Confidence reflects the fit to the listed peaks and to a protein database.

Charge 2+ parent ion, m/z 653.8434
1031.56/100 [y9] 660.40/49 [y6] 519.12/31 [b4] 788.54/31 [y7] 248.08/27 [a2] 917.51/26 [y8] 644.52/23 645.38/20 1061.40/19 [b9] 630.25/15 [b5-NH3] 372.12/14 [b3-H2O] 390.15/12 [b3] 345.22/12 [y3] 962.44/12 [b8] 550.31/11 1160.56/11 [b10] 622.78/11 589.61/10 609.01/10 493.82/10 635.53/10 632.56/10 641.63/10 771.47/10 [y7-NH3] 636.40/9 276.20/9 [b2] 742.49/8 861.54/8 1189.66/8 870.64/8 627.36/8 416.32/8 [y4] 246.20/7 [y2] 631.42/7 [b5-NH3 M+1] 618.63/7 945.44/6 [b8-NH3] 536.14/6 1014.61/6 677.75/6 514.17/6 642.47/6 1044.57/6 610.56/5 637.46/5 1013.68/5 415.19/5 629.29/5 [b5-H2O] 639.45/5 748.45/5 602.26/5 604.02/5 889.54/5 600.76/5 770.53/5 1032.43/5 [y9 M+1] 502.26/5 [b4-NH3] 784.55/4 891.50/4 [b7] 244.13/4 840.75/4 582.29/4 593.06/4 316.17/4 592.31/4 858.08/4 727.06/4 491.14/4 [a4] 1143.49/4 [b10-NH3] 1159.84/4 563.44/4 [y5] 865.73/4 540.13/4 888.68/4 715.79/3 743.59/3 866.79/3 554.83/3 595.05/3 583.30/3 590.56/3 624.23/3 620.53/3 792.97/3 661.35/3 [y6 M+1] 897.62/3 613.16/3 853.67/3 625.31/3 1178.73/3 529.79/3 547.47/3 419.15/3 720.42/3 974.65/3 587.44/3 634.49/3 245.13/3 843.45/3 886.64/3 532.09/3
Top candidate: [Carbamidomethyl]-AFNEQPFAVVK
Chance of being right: 80%
Competing matches: none in contention
Precursor neutral mass: 1305.672 Da

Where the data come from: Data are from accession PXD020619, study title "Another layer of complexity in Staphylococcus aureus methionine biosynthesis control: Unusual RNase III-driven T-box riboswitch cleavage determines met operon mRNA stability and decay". Sample from Staphylococcus aureus subsp. aureus str. Newman. Conditions of this sample: strain: Newman; material: cells; medium: chemically defined medium without methionine; treatment: methionine addition after methionine deprivation; dose: 10 mM methionine; time: 60 min after methionine addition; method: Orbitrap Elite, label-free. Cleaved with trypsin. The spectra were recorded with CID fragmentation. The fragment scans are low resolution (about ±0.5 m/z).